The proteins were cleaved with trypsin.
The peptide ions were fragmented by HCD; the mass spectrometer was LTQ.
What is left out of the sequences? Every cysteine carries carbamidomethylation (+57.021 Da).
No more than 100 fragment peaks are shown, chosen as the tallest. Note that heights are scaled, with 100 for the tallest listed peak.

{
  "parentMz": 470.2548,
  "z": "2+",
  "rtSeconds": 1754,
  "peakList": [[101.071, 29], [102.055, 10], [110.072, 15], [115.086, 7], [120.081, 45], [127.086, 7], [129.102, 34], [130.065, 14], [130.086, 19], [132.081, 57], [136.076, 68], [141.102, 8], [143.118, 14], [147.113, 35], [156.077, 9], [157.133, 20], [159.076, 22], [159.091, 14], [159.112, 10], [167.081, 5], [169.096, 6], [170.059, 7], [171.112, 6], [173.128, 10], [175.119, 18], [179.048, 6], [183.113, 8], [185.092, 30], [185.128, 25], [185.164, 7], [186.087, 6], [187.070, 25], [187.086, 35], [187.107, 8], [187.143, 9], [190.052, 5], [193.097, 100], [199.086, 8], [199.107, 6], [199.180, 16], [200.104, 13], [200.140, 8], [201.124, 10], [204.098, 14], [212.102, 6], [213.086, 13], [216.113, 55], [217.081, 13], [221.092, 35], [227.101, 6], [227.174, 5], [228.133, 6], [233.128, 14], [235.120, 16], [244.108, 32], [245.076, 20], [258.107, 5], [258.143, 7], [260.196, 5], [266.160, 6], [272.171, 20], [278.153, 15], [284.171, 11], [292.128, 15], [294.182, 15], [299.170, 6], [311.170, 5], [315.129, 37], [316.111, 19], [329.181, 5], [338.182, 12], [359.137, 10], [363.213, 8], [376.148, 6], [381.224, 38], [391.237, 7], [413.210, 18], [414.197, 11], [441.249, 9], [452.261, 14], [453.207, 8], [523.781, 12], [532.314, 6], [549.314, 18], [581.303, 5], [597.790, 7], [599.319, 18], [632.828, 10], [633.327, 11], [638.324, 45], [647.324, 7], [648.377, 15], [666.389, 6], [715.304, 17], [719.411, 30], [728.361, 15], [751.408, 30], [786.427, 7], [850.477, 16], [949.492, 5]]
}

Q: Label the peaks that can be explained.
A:
- 129.102: y1-H2O
- 130.086: y1-NH3
- 136.076: immonium Y
- 147.113: y1
- 193.097: a2
- 221.092: b2
- 258.143: int. AVS
- 278.153: y2
- 292.128: b3
- 329.181: int. AVSA
- 391.237: y3
- 648.377: y6
- 719.411: y7

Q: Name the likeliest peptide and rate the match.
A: {"GYAVSALMK": "90%"}
Further peaks fit a co-eluting peptide: GWDAQVLGEAPHK (3+), giving b2 244.108, y2 284.171, b3 359.137, y3 381.224, y4 452.261, y5 581.303, y6 638.324, y7 751.408, y8 850.477